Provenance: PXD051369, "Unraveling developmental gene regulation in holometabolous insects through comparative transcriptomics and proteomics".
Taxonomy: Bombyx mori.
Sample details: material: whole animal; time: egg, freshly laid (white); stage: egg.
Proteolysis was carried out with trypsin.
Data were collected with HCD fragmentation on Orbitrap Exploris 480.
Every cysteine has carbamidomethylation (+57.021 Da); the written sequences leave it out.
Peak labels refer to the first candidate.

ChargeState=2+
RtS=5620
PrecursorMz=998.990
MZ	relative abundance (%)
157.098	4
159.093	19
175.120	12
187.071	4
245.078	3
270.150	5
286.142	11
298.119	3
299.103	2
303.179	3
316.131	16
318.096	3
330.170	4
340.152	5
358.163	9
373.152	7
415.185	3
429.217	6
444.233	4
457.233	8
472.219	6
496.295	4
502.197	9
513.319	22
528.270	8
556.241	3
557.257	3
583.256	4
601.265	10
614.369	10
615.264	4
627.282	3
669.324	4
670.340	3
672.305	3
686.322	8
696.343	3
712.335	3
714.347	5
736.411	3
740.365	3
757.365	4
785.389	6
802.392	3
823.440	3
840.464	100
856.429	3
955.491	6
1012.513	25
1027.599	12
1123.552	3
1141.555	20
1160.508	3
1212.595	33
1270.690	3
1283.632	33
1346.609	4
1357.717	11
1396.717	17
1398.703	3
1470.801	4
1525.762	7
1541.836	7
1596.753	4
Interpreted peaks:
- 175.120: y1 +R
- 303.179: y2 +Q
- 513.319: y4 +PL
- 614.369: y5 +T
- 840.464: y7 +PE
- 955.491: y8 +D
- 1012.513: y9 +G
- 1141.555: y10 +E
- 1212.595: y11 +A
- 1283.632: y12 +A
- 1396.717: y13 +L
- 1525.762: y14 +E
- 157.098: b2 +VG
- 286.142: b3 +E
- 472.219: b4 +W
- 601.265: b5 +E
- 714.347: b6 +L
- 785.389: b7 +A
- 856.429: b8 +A
- 496.295: y4-NH3
- 823.440: y7-NH3
- 1123.552: y10-H2O
- 583.256: b5-H2O
- 696.343: b6-H2O
- 187.071: int GE
- 298.119: int EW-H2O
- 316.131: int EW
- 373.152: int GEW
- 429.217: int WEL
- 502.197: int GEWE
- 159.093: W immonium
Proposed sequence: VGEWELAAEGDPETPLQR, probability 0.99
Modified residues: none | Monoisotopic mass: 1995.9538 Da | Matched intensity: 73% | Protein: Dynactin subunit 2 (101735731, A0A8R1WKY0)